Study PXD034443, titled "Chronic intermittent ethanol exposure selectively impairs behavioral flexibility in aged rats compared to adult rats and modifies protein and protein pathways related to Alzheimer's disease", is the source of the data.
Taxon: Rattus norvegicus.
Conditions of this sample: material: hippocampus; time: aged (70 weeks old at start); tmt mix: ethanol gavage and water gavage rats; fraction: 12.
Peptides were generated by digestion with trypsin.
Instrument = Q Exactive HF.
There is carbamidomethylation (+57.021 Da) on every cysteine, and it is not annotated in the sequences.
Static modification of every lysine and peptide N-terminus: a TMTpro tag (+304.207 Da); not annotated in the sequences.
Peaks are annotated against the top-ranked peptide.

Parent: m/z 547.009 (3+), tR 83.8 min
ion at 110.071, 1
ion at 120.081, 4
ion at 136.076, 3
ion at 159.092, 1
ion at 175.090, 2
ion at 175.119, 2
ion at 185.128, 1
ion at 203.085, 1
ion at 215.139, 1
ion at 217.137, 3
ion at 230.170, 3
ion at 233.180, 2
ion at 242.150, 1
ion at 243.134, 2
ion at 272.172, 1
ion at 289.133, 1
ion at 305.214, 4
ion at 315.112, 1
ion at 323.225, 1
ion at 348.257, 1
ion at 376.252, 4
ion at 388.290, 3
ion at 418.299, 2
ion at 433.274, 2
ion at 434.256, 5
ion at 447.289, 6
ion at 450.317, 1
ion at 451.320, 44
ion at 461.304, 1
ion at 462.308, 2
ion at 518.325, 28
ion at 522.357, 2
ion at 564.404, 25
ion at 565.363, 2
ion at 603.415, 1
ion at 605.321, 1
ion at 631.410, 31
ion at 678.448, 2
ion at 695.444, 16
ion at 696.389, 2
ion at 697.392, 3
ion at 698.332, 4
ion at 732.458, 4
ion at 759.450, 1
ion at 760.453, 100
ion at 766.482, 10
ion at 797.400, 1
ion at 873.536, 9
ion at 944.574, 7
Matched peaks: 175.090 -> internal AM-CO, 185.128 -> internal AL, 203.085 -> internal AM, 215.139 -> internal LE-CO, 243.134 -> internal LE, 305.214 -> whole tag, 348.257 -> a1, 376.252 -> b1, 447.289 -> b2, 451.320 -> y1, 518.325 -> b3, 564.404 -> y2, 603.415 -> a4, 631.410 -> b4, 695.444 -> y3, 732.458 -> a5, 760.453 -> b5, 766.482 -> y4, 873.536 -> b6, 944.574 -> b7
What it could be:
- AAALEIAMIK: 0.99
Molecular formula: C62[13C]14H133N13[15N]4O19S
Backbone bonds with an ion: 9 of 9
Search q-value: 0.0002
Stretches of unproven order: none